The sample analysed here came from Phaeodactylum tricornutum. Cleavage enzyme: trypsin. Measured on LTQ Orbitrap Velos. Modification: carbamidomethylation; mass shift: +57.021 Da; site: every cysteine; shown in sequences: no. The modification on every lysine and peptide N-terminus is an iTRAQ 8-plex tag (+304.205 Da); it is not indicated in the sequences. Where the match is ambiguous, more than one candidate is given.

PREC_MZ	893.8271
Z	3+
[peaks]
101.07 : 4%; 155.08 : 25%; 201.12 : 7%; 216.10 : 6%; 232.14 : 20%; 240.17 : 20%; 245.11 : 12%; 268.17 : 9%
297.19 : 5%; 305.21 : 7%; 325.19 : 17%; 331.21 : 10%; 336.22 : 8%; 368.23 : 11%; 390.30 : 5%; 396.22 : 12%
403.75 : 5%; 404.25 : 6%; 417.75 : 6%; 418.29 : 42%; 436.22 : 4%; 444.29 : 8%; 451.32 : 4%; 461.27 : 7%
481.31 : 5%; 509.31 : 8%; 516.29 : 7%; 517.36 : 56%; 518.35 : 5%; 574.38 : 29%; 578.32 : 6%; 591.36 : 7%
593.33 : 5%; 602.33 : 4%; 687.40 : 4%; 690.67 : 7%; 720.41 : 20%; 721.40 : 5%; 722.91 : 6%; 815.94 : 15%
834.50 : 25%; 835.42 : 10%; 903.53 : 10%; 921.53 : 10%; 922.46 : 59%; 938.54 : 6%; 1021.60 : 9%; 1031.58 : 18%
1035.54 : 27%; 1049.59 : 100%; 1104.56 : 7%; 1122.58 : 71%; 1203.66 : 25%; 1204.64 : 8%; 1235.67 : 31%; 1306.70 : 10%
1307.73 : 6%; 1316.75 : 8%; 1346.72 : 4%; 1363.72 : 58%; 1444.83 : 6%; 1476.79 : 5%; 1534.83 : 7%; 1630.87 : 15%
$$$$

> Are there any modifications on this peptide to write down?
No, nothing to report.

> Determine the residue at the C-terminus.
It is arginine (R).

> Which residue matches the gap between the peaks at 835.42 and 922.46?
The gap comes to 87.04. The residue that fits is serine (S), residue mass 87.03.

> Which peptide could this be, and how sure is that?
* LVGPYSQPGIGALSISDEFIVGR [0.99]

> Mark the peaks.
y2 (232.14) | y3 (331.21) | y4 (444.29) | y5 (591.36) | y6 (720.41) | y7 (835.42) | y8 (922.46) | y9 (1035.54) | y10 (1122.58) | y11 (1235.67) | y12 (1306.70) | y13 (1363.72) | y14 (1476.79) | y16 (1630.87) | y16++ (815.94) | b1 (418.29) | b2 (517.36) | b3 (574.38) | b5 (834.50) | b6 (921.53) | b7 (1049.59) | b9 (1203.66) | b10 (1316.75) | y10-H2O (1104.56) | b6-H2O (903.53) | b7-H2O (1031.58) | a1 (390.30) | a7 (1021.60) | int GP (155.08) | int LS (201.12) | int SQ (216.10) | int PGI (268.17) | int PGIG (325.19) | int QPGI (396.22) | int PGIGAL (509.31) | Q immonium (101.07) | intact tag (305.21)

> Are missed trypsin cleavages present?
None present.

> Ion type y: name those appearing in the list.
y2, y3, y4, y5, y6, y7, y8, y9, y10, y11, y12, y13, y14 and y16.

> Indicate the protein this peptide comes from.
PPM-type phosphatase domain-containing protein (PTTT1_LOCUS54540, A0A8J9T827), residues 7 to 29.